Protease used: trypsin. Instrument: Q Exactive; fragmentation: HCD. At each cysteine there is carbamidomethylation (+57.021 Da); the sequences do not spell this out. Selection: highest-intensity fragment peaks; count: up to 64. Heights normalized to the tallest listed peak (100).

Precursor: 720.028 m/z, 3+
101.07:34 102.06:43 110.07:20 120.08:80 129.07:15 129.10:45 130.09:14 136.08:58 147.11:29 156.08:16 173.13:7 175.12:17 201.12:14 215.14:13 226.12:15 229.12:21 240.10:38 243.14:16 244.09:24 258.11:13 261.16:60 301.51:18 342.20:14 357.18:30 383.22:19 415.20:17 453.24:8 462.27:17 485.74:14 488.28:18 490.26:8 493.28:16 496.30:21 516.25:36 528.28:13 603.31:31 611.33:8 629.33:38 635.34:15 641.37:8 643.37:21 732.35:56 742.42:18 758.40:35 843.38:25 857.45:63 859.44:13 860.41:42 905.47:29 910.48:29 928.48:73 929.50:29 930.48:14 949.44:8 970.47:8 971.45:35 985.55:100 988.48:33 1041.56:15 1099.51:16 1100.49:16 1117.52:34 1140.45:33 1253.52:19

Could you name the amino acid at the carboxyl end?
The residue is lysine (K).

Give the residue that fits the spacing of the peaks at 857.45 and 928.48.
The spacing of 71.03 matches alanine (A), whose residue mass is 71.04.

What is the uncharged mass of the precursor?
Using (m/z − 1.00728) × 3, the mass is 2157.062 Da.

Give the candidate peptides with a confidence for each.
TPM[Oxidation]GIILDALEQQEDNINK
ID confidence: very high, 99%

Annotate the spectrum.
immonium Q = 101.07, immonium E = 102.06, y1-H2O = 129.10, y1-NH3 = 130.09, y1 = 147.11, internal-LD-CO = 201.12, internal-LE-CO = 215.14, internal-LD = 229.12, internal-EQ-H2O = 240.10, internal-LE = 243.14, internal-EQ = 258.11, y2 = 261.16, internal-ILD = 342.20, internal-PM[Oxidation]GI = 415.20, y8-H2O^2 = 485.74, y4 = 488.28, b5 = 516.25, internal-PM[Oxidation]GII = 528.28, y5 = 603.31, b6-H2O = 611.33, b6 = 629.33, internal-PM[Oxidation]GIIL = 641.37, y6 = 732.35, b7 = 742.42, y7-NH3 = 843.38, b8 = 857.45, y7 = 860.41, b9-H2O = 910.48, b9 = 928.48, y8-H2O = 970.47, y8-NH3 = 971.45, y8 = 988.48, b10 = 1041.56, y9-H2O = 1099.51, y9-NH3 = 1100.49, y9 = 1117.52